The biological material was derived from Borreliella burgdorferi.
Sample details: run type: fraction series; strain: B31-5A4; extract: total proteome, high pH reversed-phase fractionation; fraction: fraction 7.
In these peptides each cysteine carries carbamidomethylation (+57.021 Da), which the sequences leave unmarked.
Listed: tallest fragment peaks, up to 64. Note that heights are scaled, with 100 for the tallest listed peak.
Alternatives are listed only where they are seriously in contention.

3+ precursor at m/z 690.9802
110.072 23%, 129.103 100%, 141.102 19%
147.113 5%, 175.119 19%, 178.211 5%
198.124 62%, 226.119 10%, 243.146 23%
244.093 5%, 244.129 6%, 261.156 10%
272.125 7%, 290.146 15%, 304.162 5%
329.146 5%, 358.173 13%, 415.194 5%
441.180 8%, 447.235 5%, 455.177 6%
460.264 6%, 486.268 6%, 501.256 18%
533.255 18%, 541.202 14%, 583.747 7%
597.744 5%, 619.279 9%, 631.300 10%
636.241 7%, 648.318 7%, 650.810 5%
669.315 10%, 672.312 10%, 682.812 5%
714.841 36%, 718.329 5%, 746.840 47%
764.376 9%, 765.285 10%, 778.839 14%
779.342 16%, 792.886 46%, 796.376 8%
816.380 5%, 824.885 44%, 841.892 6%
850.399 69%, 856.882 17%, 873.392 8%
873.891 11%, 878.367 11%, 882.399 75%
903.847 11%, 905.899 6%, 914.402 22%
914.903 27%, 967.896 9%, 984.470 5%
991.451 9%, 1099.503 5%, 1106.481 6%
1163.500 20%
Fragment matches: -
Interpretation: no peptide assigned